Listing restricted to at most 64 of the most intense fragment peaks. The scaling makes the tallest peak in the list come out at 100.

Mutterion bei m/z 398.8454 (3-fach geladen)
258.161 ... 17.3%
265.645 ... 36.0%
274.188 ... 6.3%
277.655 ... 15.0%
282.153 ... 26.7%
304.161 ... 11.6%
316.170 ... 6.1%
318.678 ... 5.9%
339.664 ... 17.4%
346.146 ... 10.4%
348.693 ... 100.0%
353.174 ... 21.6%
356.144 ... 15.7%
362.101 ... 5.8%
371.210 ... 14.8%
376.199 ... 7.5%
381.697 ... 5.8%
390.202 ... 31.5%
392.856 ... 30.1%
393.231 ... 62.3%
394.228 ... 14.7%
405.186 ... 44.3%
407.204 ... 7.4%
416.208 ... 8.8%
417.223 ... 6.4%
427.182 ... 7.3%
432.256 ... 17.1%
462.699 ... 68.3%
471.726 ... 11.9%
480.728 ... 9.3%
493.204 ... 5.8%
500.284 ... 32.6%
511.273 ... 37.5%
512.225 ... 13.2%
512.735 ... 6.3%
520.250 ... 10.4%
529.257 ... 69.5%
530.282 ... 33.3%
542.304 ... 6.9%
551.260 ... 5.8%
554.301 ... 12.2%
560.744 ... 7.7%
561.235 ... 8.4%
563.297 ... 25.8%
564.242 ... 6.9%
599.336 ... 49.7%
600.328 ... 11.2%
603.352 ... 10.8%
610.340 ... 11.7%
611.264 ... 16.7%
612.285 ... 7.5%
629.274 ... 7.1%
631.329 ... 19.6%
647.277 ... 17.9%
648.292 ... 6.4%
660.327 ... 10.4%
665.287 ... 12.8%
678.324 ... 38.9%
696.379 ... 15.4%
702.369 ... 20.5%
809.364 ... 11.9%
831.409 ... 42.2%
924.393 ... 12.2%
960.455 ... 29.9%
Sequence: GNVDMDMKER [almost certain]
Mods: none
Share of listed intensity explained: 23%
From protein: Bactofilin BacO (bacO, Q1D3H1)
Residues: 117-126
Species: Myxococcus xanthus
Order not fixed by the main ion series: G1-V3, E9-R10
Ions assigned: 282.153 [y4++]; 304.161 [y2]; 339.664 [y5++]; 362.101 [internal DMD]; 405.186 [y6++]; 432.256 [y3]; 462.699 [y7++]; 560.744 [y9-NH3++]; 563.297 [y4]; 678.324 [y5]; 809.364 [y6]; 924.393 [y7]
Probably mixed in: HPEEATHFAR, 3+, precursor 398.86. Ions: 493.204 [b4]; 530.282 [y4]; 564.242 [b5]; 631.329 [y5]; 665.287 [b6]; 702.369 [y6]; 831.409 [y7]; 960.455 [y8]

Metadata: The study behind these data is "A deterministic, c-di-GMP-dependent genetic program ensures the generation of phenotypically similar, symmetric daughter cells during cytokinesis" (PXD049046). Species of origin: Myxococcus xanthus. Proteolytic enzyme: trypsin. The measurements used Orbitrap Exploris 480 as the mass spectrometer and HCD for fragmentation.